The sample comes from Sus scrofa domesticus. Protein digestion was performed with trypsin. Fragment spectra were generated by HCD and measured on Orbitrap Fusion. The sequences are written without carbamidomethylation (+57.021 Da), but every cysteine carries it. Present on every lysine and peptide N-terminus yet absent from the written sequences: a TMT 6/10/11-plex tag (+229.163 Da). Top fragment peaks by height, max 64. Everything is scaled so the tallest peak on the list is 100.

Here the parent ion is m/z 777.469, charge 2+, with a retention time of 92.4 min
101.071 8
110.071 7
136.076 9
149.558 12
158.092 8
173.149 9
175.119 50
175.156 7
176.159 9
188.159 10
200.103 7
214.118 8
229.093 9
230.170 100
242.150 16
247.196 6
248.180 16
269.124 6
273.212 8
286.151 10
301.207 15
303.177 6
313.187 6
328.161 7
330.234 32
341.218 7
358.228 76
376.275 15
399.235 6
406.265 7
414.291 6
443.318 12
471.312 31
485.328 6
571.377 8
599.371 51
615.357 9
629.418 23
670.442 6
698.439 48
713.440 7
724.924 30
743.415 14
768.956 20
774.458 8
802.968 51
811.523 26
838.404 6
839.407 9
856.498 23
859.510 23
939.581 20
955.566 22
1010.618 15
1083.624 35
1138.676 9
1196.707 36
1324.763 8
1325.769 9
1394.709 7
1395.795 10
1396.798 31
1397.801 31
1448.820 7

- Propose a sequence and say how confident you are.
  #1 QIQVLQAQLQR (confidence 99%)

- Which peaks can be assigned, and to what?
  Q immonium: 101.071
y1-NH3: 158.092
y1: 175.119
internal QA: 200.103
cleaved tag: 230.170
internal IQ: 242.150
y2-NH3: 286.151
y2: 303.177
internal LQA: 313.187
internal QAQ: 328.161
a1: 330.234
internal IQV: 341.218
b1: 358.228
y3-NH3: 399.235
a2: 443.318
b2: 471.312
a3: 571.377
b3: 599.371
y5: 615.357
a4: 670.442
b4: 698.439
y6: 743.415
p-NH3++: 768.956
b5: 811.523
y7: 856.498
b6: 939.581
y8: 955.566
b7: 1010.618
y9: 1083.624
b8: 1138.676
y10: 1196.707